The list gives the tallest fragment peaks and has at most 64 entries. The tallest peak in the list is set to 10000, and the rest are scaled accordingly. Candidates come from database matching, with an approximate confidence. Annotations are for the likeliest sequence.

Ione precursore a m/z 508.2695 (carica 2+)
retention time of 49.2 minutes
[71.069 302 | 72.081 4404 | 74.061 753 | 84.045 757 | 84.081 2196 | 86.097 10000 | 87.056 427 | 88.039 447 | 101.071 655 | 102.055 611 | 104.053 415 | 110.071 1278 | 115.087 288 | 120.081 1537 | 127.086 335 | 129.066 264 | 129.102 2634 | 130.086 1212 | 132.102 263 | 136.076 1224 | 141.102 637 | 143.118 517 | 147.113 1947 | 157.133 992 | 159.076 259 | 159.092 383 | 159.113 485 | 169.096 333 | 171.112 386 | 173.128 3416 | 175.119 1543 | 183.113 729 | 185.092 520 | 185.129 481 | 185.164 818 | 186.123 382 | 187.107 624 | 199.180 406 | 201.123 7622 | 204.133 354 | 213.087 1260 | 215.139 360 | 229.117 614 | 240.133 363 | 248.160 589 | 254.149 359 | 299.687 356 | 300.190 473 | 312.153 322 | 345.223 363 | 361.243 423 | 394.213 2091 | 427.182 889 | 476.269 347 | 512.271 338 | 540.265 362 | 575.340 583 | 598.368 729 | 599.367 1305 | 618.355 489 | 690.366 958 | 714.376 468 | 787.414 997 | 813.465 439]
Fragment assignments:
ion	m/z
Imm-L/I	86.097
a2	201.123
Imm-V	72.081
y1-18	129.102
Imm-K-17	84.081
y7^2	394.213
y1	147.113
internal PD	213.087
y1-17	130.086
y7	787.414
y6	690.366
internal PDVD	427.182
Imm-T	74.061
b2	229.117
y2	248.160
y5	575.340
internal PD-28	185.092
a1	88.039
y3	361.243
b5	540.265
internal LT	215.139
y4	476.269
a5	512.271
internal PDV	312.153
Proposed peptides:
- DLPDVDLTK - 99%
Modified residues: none; Elemental formula: C44H74N10O17; Precursor mass error: +1.1 ppm; Share of listed intensity explained: 61%; Cleavages seen: 7 of 8; Residues whose order the peaks leave open: D1-L2

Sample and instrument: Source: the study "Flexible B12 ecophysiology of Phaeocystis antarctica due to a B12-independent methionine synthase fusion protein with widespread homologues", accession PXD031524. The sample was sourced from Phaeocystis antarctica. Protease: trypsin. Mass spectrometer: Q Exactive.